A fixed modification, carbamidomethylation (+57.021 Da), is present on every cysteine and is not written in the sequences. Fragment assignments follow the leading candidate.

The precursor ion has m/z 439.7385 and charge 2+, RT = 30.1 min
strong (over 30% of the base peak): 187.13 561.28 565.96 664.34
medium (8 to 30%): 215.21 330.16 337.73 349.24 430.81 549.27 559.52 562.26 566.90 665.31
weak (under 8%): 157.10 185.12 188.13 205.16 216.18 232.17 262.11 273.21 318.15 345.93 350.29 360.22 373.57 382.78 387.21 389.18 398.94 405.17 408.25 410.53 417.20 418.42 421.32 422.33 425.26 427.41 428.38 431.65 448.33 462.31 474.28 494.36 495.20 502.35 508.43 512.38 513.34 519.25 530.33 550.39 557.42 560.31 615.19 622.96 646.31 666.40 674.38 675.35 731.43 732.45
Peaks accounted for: 262.11 [y2]; 349.24 [y3]; 462.31 [y4]; 549.27 [y5]; 664.34 [y6]; 215.21 [b2]; 330.16 [b3]; 417.20 [b4]; 530.33 [b5]; 157.10 [y1-H2O]; 646.31 [y6-H2O]; 512.38 [b5-H2O]; 187.13 [a2]; 430.81 [precursor-H2O 2+]; 350.29 [y3 iso1]; 550.39 [y5 iso1]; 665.31 [y6 iso1]
Putative IDs:
  TLDSLSSR (99%)
PTMs: none | Calculated monoisotopic mass: 877.4505 Da | Explained intensity: 52% | Bond coverage: 5 of 7 | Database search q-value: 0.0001 | Neutral mass: 877.462 Da | Order taken from the database: T1-L2, S7-R8

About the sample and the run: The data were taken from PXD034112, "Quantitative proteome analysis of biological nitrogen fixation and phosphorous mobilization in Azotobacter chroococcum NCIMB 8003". Protein cleavage by trypsin. The mass spectrometer used was Orbitrap Fusion, with CID as the fragmentation method. Low-resolution MS/MS; allow 0.5 m/z on fragment masses.